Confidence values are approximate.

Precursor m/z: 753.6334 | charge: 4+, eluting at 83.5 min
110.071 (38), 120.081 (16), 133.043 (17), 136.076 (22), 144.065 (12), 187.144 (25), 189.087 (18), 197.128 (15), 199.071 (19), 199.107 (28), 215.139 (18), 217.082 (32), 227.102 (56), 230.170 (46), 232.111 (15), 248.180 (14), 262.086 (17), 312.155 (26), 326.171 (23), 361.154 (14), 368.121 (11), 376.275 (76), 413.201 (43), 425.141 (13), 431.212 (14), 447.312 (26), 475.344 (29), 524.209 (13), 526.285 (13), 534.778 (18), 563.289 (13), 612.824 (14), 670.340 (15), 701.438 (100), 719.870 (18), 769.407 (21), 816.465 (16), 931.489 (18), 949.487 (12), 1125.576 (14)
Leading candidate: DTLTISGTPEVTC(cam)VVVDVGHDDPEVK(tmt) (0.99)
Mods: carbamidomethylation on C13 and a TMT 6/10/11-plex tag on K26
Chemical formula: C126[13C]4H212N31[15N]O47S
Monoisotopic mass: 3010.5008 Da
Precursor error: +1.2 ppm
Backbone bonds with an ion: 14 of 25
From protein: Ig-like domain-containing protein (A0A3Q1M3L6)
Position in protein: 155-180
Organism: Bos taurus
Measured neutral mass: 3010.504 Da
Stretches of unproven order: D1-T2, L3-T4, I5-V11, T12-V14, P23-E24
Assigned peaks:
701.438	y4
376.275	y1
227.102	int(PE)
230.170	whole tag
413.201	b4-H2O
110.071	imm. H
217.082	b2
475.344	y2
199.107	int(TP)
312.155	b3-H2O
187.144	int(TL-CO)
326.171	int(PEV)
769.407	y12^2
199.071	b2-H2O
534.778	y7^2
215.139	int(TL)
931.489	y6
189.087	a2
719.870	y11^2
133.043	imm. C(cam)
262.086	int(TC(cam))
816.465	y5
670.340	y10^2
197.128	int(TL-H2O)
431.212	b4
1125.576	y8
612.824	y9^2
361.154	int(VTC(cam))
425.141	int(GHDD)
526.285	b5-H2O
563.289	y8^2
949.487	y15^2
368.121	int(HDD)

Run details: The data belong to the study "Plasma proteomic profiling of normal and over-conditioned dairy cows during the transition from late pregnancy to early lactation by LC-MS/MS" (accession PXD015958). The biological material was derived from Bos taurus. Sample conditions: strain: Holstein; material: blood plasma. Cleavage enzyme: trypsin. The mass spectrometer used for acquisition was Q Exactive Plus.